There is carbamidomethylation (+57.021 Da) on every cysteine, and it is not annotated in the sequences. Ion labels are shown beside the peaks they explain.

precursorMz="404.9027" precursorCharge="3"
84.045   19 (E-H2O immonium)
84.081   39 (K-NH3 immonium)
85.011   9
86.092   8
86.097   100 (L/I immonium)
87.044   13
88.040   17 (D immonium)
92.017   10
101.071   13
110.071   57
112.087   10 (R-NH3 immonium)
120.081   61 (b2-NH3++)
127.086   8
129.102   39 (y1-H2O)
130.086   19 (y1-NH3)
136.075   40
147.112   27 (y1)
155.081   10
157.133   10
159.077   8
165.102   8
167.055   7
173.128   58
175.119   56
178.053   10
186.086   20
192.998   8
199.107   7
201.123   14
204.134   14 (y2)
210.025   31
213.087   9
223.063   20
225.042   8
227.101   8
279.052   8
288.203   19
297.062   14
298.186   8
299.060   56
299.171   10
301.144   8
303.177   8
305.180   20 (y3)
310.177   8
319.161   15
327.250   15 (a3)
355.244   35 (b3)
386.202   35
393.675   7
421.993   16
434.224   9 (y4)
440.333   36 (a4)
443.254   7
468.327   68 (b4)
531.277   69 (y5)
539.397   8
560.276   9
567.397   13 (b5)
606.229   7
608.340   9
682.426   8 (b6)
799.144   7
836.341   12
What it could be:
* RVVIVDPETGK - 0.99
PTMs: none | Chemical formula: C53H93N15O17 | Theoretical neutral mass: 1211.6874 Da | Error: -0.9 ppm | Backbone bonds with an ion: 8 of 10 | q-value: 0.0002 | Protein match: Plectin (Plec, P30427) | Residues: 4280-4290 | Taxon: Rattus norvegicus | Stretches of unproven order: R1-V3

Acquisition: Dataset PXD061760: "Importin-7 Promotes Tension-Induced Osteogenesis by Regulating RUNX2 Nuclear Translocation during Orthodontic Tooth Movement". Species sampled: Rattus norvegicus. Conditions of this sample: material: bone marrow mesenchymal stem cells (lysate); pull-down: anti-IPO7 antibody; extract: immunoprecipitate. Proteins were proteolysed with trypsin. Measurements were performed with Q Exactive as the instrument. Where isotope peaks gave a fragment's charge, it was converted to its singly charged m/z.